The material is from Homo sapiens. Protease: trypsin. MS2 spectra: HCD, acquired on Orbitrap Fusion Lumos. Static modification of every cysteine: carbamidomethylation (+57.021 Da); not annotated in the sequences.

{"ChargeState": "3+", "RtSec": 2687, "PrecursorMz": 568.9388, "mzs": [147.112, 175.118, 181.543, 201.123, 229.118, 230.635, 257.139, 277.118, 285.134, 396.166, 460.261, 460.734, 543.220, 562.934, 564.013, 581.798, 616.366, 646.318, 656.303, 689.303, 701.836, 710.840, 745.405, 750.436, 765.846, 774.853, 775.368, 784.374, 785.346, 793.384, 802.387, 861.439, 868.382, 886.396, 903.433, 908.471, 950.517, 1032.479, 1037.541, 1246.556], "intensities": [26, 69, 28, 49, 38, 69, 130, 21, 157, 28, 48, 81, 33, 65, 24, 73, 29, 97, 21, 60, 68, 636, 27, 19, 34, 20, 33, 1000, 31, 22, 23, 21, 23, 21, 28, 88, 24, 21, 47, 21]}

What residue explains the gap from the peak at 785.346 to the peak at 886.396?
The gap amounts to 101.050; the matching residue is threonine (T) at residue mass 101.048.

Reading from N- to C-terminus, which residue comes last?
It is arginine (R).

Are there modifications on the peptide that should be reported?
No, none.

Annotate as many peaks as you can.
[(175.118, "y1+"), (460.261, "y3+"), (230.635, "y3++"), (460.734, "y7++"), (581.798, "y9++"), (646.318, "y10++"), (710.840, "y11++"), (784.374, "y12++"), (285.134, "b2+"), (543.220, "b4+"), (656.303, "b5+"), (785.346, "b6+"), (886.396, "b7+"), (765.846, "b12++"), (689.303, "y5-NH3+"), (802.387, "y6-NH3+"), (903.433, "y7-NH3+"), (1032.479, "y8-NH3+"), (701.836, "y11-H2O++"), (775.368, "y12-H2O++"), (396.166, "b3-H2O+"), (868.382, "b7-H2O+"), (257.139, "a2+"), (562.934, "p-H2O+++"), (277.118, "int(FE)")]

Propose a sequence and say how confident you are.
HFEELETIMDRER, near certain

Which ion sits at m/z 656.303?
The peak at m/z 656.303 comes from b5+, that is, the first 5 residues (HFEEL), charge 1+.

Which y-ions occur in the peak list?
y1, y3, y7, y9, y10, y11 and y12.

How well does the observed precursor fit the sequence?
Compared with the calculated m/z (568.9385), the error amounts to +0.5 ppm.

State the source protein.
SWI/SNF complex subunit SMARCC2 (SMARCC2, Q8TAQ2), residues 905 to 917.